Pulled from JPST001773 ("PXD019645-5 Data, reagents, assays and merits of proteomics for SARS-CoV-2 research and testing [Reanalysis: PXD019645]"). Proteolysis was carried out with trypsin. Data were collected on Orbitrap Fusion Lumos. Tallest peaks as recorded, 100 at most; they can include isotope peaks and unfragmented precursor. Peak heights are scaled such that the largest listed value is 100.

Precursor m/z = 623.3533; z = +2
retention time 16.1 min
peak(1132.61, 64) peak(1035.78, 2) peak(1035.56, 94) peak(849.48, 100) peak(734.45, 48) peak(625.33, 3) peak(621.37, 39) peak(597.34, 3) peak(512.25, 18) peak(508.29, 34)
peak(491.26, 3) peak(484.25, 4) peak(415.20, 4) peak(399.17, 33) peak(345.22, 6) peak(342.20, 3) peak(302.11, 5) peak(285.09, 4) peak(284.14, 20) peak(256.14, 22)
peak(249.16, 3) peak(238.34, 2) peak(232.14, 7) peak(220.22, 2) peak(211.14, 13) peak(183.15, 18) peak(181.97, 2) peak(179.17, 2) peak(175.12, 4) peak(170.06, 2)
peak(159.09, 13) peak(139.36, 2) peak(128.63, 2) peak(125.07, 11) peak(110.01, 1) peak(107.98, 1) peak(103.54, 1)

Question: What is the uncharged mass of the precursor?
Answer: Taking the proton mass 1.00728 off the m/z and then multiplying by 2 gives 1244.692 Da.

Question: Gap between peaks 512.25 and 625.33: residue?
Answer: Spacing 113.08 -> leucine or isoleucine (L/I), residue mass 113.08.

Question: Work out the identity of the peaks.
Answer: 175.12 is y1 | 232.14 is y2 | 345.22 is y3 | 508.29 is y4 | 621.37 is y5 | 734.45 is y6 | 849.48 is y7 | 1035.56 is y8 | 1132.61 is y9 | 211.14 is b2 | 512.25 is b4 | 625.33 is b5 | 491.26 is y4-NH3 | 183.15 is a2 | 484.25 is a4 | 597.34 is a5 | 256.14 is int. PW-CO | 284.14 is int. PW | 302.11 is int. WD | 342.20 is int. DLI | 399.17 is int. PWD | 415.20 is int. WDL | 159.09 is W immonium

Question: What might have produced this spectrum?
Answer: LPWDLIYLGR
Confidence: confident

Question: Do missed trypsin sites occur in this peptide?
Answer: No, none.

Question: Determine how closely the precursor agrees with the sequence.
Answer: The deviation from the calculated m/z of 623.3531 is +0.2 ppm.